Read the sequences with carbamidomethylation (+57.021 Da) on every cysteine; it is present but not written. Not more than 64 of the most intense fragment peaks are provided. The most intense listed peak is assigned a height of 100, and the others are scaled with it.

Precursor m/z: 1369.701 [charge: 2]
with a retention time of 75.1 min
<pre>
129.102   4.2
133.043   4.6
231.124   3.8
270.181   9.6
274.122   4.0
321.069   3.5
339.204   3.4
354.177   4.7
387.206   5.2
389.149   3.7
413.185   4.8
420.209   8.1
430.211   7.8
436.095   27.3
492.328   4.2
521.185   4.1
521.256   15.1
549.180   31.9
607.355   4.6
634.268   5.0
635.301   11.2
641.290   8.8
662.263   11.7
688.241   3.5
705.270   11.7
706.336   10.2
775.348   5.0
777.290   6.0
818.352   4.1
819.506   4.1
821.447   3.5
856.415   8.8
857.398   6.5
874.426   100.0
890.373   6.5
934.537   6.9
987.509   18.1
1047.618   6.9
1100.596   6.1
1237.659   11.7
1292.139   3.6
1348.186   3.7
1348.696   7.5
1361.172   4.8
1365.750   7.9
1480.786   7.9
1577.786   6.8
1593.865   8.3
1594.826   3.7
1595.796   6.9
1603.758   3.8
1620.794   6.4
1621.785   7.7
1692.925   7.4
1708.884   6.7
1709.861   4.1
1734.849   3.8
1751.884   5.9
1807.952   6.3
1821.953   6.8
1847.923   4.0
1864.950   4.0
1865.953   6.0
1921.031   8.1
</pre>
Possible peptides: {"(+43.01)-LICCDILDVLDKHLIPAANTGESK": "almost certain, 99%"}
Molecular formula: C117H196N32O39S2; Intensity explained: 73%; Bond coverage: 17 of 23; Protein match: 14-3-3 protein epsilon (YWHAE, P62258); Order not shown by the fragments: L1-I2, C4-D5, P16-A17, G21-K24
Ion assignments: a1+ 129.102; imm C(cam) 133.043; b2+ 270.181; internal IC 274.122; internal CC 321.069; internal PAAN 354.177; internal CDI 389.149; y4+ 420.209; b3+ 430.211; internal CCD 436.095; internal KHLI 492.328; y5+ 521.256; internal ICCD 549.180; y6+ 635.301; b5+ 705.270; y7+ 706.336; b6+ 818.352; y9-H2O+ 856.415; y9-NH3+ 857.398; y9+ 874.426; y10+ 987.509; y11+ 1100.596; y12+ 1237.659; prec-NH3++ 1361.172; y13+ 1365.750; y14+ 1480.786; y15+ 1593.865; b13-H2O+ 1620.794; b13-NH3+ 1621.785; y16+ 1692.925; b14-NH3+ 1734.849; b14+ 1751.884; y17+ 1807.952; b15-NH3+ 1847.923; b15+ 1864.950; b15+ M+1 1865.953; y18+ 1921.031

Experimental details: Origin (species): Homo sapiens. Sample details: clinical group: histologically normal; time: fetal; material: testis; extract: basic reversed-phase peptide fractionation; method: basic reversed-phase fractionation, LTQ Orbitrap Elite; fraction: 01. The digest was prepared with trypsin. Fragmented using HCD.